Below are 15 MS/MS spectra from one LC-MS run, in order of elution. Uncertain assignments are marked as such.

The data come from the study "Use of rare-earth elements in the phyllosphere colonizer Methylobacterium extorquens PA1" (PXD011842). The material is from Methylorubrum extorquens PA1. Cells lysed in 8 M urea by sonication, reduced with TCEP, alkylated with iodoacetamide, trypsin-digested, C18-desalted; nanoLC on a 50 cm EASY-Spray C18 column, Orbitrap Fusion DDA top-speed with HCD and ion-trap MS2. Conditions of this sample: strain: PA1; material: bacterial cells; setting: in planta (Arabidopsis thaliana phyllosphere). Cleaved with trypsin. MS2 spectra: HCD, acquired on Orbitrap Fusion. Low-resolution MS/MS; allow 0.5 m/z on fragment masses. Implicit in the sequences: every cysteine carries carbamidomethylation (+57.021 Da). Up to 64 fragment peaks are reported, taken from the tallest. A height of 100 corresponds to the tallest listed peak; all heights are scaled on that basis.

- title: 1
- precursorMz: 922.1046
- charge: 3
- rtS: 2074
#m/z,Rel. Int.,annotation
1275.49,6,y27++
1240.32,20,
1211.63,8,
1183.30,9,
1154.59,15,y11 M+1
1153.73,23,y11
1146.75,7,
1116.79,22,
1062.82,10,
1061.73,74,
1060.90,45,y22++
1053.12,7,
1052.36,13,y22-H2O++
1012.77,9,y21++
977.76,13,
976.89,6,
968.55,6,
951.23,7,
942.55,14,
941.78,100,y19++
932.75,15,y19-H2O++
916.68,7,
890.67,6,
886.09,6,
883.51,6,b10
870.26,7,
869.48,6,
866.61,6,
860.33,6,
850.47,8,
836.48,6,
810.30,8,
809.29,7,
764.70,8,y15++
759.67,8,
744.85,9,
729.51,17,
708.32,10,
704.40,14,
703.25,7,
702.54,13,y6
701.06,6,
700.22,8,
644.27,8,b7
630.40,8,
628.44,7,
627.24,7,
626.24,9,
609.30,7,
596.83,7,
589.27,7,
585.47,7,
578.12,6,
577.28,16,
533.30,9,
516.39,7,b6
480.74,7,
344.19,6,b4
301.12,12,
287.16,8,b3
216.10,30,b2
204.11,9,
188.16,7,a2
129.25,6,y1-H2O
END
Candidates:
#1 NTAGGDQPAAPGTVGAMN[Deamidated]AAGHDQKLGEK (confidence 75%)
#2 NTAGGDQPAAPGTVGAMNAAGHDQ[Deamidated]KLGEK (confidence 5%)
Too few site-determining ions to place the modification firmly.
Measured neutral mass: 2763.292 Da

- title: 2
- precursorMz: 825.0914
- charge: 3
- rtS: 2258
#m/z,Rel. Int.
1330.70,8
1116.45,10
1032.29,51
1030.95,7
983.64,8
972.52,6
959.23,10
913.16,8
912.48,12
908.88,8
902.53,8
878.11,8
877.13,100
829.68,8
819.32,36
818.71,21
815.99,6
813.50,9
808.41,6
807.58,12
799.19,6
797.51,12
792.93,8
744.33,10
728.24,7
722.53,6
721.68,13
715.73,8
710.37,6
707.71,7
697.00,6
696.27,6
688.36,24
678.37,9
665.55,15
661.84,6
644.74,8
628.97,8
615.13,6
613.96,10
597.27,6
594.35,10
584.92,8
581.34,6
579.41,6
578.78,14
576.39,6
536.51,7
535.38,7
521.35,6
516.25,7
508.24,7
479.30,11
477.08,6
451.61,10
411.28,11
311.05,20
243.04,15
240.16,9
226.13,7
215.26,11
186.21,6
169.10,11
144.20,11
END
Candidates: no confident match
Measured neutral mass: 2472.252 Da

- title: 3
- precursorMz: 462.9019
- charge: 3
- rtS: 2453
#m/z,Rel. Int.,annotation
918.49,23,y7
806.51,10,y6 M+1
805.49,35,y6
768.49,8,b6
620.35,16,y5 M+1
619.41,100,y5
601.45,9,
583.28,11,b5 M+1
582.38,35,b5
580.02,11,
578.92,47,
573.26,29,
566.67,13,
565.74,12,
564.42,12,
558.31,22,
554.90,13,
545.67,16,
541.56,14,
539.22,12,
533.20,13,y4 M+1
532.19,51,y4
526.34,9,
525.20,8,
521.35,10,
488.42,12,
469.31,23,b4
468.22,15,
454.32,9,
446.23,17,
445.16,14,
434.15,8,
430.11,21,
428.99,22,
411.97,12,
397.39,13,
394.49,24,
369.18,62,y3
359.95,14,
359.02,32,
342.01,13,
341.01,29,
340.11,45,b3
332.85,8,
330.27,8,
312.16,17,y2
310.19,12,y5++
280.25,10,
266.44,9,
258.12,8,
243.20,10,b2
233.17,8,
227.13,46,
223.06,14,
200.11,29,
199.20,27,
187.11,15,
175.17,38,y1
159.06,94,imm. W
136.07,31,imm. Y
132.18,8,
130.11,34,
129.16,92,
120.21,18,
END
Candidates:
#1 [Carbamyl]-AKPEIWSYGHR (confidence 80%)
Measured neutral mass: 1385.684 Da

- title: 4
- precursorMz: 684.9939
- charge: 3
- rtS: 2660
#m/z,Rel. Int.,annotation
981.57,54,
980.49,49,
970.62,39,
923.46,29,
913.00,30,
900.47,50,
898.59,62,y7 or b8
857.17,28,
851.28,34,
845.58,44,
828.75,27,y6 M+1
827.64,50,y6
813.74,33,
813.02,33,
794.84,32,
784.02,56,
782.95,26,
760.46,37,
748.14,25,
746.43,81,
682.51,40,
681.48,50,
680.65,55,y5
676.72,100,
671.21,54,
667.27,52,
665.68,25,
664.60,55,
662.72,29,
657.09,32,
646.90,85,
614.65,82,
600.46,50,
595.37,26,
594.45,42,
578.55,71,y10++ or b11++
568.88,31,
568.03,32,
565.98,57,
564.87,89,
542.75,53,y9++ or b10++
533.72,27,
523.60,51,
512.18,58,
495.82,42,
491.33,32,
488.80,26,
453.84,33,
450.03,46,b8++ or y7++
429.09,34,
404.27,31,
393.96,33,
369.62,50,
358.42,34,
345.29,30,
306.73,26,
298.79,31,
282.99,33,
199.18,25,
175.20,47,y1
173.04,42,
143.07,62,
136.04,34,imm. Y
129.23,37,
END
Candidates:
#1 SLDHTKTN[Deamidated]ADAAFDYVQR (confidence 60%)
#2 SLDHTKTNADAAFDYVQ[Deamidated]R (confidence 5%)
Too few site-determining ions to place the modification firmly.
Measured neutral mass: 2051.960 Da

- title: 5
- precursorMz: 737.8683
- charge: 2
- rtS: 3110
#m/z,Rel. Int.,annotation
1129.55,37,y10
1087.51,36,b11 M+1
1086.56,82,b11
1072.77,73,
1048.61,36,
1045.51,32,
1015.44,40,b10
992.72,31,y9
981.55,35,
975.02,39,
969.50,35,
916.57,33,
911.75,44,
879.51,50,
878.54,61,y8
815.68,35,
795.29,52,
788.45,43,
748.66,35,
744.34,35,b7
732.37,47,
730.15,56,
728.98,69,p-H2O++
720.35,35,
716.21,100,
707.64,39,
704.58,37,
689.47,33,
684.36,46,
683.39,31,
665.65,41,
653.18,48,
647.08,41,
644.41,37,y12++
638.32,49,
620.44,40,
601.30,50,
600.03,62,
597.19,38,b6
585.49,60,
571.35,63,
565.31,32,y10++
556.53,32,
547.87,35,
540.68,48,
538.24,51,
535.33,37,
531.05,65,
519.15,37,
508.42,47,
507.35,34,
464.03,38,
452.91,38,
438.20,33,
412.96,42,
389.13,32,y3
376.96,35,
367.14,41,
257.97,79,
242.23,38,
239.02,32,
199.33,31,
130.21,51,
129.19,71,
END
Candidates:
#1 [Carbamyl]-GSSAHNFTVAALEK (confidence 55%)
Measured neutral mass: 1473.722 Da

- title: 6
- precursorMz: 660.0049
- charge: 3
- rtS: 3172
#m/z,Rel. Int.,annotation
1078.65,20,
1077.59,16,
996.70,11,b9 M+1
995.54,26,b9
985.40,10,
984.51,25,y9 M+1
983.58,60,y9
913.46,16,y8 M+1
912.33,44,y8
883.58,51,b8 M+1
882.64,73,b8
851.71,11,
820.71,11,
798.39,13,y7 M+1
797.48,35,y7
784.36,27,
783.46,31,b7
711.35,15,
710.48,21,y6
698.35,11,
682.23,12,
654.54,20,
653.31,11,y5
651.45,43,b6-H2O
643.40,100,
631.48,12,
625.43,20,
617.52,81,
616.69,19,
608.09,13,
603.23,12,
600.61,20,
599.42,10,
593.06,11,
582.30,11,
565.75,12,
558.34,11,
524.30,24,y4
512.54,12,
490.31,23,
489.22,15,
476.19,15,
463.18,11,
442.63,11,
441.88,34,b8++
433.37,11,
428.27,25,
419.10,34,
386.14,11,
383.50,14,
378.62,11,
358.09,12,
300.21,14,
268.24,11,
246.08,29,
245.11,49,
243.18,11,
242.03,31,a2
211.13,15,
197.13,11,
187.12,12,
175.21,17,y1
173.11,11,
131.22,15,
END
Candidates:
#1 LRVQN[Deamidated]GNVIADSGESYVR (confidence 65%)
#2 LRVQNGN[Deamidated]VIADSGESYVR (confidence 30%)
Too few site-determining ions to place the modification firmly.
Measured neutral mass: 1976.993 Da

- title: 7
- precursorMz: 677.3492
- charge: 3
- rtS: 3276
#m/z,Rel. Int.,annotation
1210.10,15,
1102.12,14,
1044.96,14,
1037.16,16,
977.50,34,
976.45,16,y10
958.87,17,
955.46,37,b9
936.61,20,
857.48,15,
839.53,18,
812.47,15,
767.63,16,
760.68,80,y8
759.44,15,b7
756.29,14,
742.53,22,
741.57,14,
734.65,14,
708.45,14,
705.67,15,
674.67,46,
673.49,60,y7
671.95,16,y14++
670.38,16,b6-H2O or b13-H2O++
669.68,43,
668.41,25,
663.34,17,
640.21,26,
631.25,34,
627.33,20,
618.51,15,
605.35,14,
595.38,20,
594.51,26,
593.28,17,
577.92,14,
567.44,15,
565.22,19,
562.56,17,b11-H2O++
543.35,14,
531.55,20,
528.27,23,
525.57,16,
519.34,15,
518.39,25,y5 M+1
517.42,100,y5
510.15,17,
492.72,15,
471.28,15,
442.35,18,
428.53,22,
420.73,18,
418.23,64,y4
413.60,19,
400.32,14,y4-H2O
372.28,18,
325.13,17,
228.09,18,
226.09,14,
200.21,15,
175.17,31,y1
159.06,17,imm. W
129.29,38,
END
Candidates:
#1 N[Deamidated]SWGNKAPVVSESGVVATAR (confidence 70%)
#2 NSWGN[Deamidated]KAPVVSESGVVATAR (confidence 25%)
Too few site-determining ions to place the modification firmly.
Measured neutral mass: 2029.026 Da

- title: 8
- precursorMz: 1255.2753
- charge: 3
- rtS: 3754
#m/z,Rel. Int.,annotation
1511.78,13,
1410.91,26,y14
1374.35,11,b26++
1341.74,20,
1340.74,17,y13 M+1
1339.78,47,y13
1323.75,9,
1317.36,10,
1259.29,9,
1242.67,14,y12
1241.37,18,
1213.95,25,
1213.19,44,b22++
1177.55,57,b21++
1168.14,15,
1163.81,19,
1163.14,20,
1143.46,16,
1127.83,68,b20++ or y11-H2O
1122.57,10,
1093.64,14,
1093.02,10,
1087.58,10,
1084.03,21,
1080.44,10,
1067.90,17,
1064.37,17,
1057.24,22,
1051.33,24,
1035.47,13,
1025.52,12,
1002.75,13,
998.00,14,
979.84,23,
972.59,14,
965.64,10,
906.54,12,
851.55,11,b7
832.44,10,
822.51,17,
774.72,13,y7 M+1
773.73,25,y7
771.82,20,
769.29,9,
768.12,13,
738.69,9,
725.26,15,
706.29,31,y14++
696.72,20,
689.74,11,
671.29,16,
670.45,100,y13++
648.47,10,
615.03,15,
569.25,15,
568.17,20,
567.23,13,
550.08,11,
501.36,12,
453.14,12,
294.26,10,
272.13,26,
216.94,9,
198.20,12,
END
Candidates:
#1 VITHEN[Deamidated]RPATSDNPEDYQDAVAPPGAPFQALATNR (confidence 35%)
#2 VITHENRPATSDN[Deamidated]PEDYQDAVAPPGAPFQALATNR (confidence 10%)
Too few site-determining ions to place the modification firmly.
Measured neutral mass: 3762.804 Da

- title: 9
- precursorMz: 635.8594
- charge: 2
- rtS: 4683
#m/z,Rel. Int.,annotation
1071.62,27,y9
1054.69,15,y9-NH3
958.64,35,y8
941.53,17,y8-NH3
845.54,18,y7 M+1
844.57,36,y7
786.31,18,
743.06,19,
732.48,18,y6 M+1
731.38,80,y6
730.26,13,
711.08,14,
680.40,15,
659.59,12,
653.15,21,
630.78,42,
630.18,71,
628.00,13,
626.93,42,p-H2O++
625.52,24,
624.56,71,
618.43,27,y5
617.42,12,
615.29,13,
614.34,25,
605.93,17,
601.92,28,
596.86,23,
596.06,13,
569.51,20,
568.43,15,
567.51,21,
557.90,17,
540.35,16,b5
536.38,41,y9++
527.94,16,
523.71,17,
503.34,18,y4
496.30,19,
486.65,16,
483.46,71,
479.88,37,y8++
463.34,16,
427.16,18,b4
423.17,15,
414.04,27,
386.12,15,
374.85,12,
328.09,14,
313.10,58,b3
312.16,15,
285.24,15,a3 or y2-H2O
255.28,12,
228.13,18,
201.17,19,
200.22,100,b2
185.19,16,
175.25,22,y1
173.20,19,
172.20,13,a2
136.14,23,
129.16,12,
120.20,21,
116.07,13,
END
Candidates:
#1 [Carbamyl]-GVLNILDEAKR (confidence 85%)
Chemical formula: C54H95N17O18 | Explained intensity: 41% | Cleavages seen: 7 of 10 | Protein: Maltokinase (treS, A0A1S1P8L9) | Measured neutral mass: 1269.704 Da

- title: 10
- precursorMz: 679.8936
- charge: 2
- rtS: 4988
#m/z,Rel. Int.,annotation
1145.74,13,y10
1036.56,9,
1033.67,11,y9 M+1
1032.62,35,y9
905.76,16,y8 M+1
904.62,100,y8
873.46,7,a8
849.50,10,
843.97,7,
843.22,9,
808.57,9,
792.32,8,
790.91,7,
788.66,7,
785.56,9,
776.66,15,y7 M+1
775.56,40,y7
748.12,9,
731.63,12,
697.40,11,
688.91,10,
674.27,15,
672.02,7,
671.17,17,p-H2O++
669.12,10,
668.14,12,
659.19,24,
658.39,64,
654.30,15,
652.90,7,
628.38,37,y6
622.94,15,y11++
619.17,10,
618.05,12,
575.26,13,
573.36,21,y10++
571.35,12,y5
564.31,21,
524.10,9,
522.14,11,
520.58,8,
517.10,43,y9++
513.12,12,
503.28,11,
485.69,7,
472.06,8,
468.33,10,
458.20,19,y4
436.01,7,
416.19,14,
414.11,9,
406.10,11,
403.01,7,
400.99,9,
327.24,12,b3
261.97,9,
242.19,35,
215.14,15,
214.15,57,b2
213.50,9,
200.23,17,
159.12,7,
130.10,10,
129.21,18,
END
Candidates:
#1 [Carbamyl]-AVLKEFGLPVSR (confidence 85%)
Chemical formula: C62H103N17O17 | Explained intensity: 45% | Cleavages seen: 8 of 11 | Protein: Succinate--CoA ligase [ADP-forming] subunit beta (sucC, A0A1S1P7B2) | Measured neutral mass: 1357.773 Da

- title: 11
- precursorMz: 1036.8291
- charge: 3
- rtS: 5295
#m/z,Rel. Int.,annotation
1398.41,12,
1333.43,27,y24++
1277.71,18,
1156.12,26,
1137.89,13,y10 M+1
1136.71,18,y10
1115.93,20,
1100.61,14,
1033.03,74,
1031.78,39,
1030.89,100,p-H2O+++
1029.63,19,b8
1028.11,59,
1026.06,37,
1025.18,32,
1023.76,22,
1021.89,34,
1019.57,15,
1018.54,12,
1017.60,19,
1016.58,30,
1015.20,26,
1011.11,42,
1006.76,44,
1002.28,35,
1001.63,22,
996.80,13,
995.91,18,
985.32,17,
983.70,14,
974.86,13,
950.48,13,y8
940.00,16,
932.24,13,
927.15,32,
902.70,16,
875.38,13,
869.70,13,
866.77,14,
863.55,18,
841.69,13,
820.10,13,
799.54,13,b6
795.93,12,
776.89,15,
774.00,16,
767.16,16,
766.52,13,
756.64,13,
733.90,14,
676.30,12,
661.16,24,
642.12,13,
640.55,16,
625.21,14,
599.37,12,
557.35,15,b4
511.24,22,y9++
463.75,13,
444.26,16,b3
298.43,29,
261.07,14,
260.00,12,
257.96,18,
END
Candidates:
#1 WKEIELDDGMIEVDDAIDAN[Deamidated]GKQFDLK (confidence 70%)
#2 WKEIELDDGMIEVDDAIDANGKQ[Deamidated]FDLK (confidence 10%)
Too few site-determining ions to place the modification firmly.
Measured neutral mass: 3107.465 Da

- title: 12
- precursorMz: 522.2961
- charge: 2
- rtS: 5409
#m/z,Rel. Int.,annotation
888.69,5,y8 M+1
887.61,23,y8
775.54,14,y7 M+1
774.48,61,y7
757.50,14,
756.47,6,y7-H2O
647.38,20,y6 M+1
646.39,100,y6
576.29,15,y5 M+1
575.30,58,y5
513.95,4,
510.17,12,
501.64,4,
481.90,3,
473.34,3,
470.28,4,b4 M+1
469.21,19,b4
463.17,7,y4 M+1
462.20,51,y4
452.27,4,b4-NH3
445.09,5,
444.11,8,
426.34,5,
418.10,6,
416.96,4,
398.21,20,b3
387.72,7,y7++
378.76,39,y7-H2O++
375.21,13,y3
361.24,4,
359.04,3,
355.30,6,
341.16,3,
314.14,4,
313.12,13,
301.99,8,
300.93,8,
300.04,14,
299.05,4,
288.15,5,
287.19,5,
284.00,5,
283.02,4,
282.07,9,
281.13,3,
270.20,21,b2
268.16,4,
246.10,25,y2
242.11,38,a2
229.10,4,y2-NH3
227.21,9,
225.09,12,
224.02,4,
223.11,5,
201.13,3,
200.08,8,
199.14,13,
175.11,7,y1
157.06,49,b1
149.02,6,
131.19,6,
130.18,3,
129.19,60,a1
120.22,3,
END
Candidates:
#1 [Carbamyl]-IIQAISEAR (confidence 85%)
Chemical formula: C44H78N14O15 | Explained intensity: 73% | Cleavages seen: 8 of 8 | Protein: Transcription elongation factor GreA (greA, A0A1S1P4F8) | Measured neutral mass: 1042.578 Da

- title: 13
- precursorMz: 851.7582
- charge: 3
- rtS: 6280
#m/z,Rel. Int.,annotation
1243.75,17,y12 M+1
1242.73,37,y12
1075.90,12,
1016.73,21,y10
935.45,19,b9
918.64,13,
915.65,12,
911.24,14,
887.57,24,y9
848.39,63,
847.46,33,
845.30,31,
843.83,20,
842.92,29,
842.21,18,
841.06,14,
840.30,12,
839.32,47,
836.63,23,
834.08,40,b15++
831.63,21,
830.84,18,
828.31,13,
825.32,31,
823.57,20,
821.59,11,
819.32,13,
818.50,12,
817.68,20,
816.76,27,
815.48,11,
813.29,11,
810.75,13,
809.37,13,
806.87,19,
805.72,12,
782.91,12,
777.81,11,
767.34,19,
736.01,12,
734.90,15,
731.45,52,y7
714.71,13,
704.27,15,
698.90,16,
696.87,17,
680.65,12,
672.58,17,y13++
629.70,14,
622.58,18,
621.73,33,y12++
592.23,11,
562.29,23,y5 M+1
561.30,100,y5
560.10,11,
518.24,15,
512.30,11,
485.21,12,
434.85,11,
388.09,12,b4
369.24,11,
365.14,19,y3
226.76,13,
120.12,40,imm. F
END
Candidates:
#1 N[Deamidated]GSQSTFIVFQTPEEGVGIPVSMK (confidence 75%)
#2 NGSQ[Deamidated]STFIVFQTPEEGVGIPVSMK (confidence 5%)
Too few site-determining ions to place the modification firmly.
Measured neutral mass: 2552.253 Da

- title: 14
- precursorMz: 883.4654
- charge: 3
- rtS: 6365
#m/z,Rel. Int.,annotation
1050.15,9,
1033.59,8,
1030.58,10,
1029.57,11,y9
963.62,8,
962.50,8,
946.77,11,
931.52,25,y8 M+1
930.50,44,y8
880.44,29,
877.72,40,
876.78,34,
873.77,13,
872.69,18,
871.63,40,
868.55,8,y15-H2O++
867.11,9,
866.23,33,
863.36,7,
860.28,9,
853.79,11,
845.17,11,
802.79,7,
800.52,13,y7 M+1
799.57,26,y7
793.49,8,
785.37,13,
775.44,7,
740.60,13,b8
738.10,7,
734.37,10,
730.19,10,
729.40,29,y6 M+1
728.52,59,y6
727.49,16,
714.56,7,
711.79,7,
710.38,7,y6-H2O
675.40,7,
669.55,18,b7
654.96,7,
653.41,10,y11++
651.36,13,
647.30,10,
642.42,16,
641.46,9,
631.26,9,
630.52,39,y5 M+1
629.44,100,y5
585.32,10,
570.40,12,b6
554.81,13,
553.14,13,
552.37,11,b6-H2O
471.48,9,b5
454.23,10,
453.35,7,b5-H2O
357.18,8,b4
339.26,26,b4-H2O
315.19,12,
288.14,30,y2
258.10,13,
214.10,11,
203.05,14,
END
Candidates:
#1 GVTVNVVAPGYIATEM[Oxidation]VMAVPEDIR picked at isotope +1 (confidence 90%)
Chemical formula: C116H191N29O37S2 | Explained intensity: 47% | Cleavages seen: 12 of 24 | Measured neutral mass: 2647.374 Da (M+1 peak)

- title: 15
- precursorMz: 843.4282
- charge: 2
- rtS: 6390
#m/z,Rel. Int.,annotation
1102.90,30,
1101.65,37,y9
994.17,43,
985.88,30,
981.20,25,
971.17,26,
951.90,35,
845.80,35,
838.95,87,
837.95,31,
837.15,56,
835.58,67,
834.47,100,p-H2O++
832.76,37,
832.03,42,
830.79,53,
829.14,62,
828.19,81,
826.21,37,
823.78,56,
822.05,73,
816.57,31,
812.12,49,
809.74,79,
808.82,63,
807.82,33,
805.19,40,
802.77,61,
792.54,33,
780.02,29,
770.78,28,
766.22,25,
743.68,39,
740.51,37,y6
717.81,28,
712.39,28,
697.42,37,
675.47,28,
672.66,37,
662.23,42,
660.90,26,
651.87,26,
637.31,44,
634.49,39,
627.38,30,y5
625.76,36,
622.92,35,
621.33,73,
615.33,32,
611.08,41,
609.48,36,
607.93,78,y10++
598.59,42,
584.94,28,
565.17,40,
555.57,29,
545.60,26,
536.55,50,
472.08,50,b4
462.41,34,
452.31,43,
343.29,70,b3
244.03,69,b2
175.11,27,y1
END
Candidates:
#1 [Carbamyl]-EAVELFDVIHSLDR (confidence 90%)
Chemical formula: C74H116N20O25 | Explained intensity: 18% | Cleavages seen: 7 of 13 | Measured neutral mass: 1684.842 Da